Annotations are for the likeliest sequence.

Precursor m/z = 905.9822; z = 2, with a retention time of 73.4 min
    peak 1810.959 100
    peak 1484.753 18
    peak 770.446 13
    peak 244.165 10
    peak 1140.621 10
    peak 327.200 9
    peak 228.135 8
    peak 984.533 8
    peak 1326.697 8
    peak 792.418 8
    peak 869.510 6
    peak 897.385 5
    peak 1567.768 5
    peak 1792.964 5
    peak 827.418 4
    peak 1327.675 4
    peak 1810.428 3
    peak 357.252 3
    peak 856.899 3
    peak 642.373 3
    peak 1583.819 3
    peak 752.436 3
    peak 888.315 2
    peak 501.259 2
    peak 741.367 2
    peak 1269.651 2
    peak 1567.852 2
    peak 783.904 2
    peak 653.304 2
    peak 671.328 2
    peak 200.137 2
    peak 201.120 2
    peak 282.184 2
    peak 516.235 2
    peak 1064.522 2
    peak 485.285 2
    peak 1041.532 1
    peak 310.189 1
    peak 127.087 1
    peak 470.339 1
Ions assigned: y2 +PK (244.165), y3 +L (357.252), y4 +L (470.339), y6 +GD (642.373), y8 +GA (770.446), y9 +V (869.510), y10 +D (984.533), y12 +GV (1140.621), y13 +E (1269.651), y14 +G (1326.697), y16 +GT (1484.753), y17 +V (1583.819), y17++ (792.418), b2 +NL (228.135), b3 +V (327.200), b7 (671.328), b9 +GV (827.418), b11 +DV (1041.532), b17 (1567.768), y8-H2O (752.436), y17-NH3++ (783.904), a2 (200.137), precursor (1810.959)
Peptide: NLVGTGEGVDVGAGDLLPK
Conf.: 99%
Runners-up: none close
PTMs: none | Elemental formula: C78H131N21O28 | Precursor error: +1.4 ppm | Share of listed intensity explained: 84% | Bonds covered: 12 of 18 | Measured neutral mass: 1809.950 Da | Residues whose order the peaks leave open: N1-L2, G4-T5, G8-V9, G12-A13, G14-D15, P18-K19

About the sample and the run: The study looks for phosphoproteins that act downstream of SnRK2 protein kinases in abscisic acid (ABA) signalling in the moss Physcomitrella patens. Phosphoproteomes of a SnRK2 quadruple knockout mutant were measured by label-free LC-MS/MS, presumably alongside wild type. The sample: organism: Physcomitrella patens. Proteins were digested with trypsin. MS/MS acquired on TripleTOF 5600.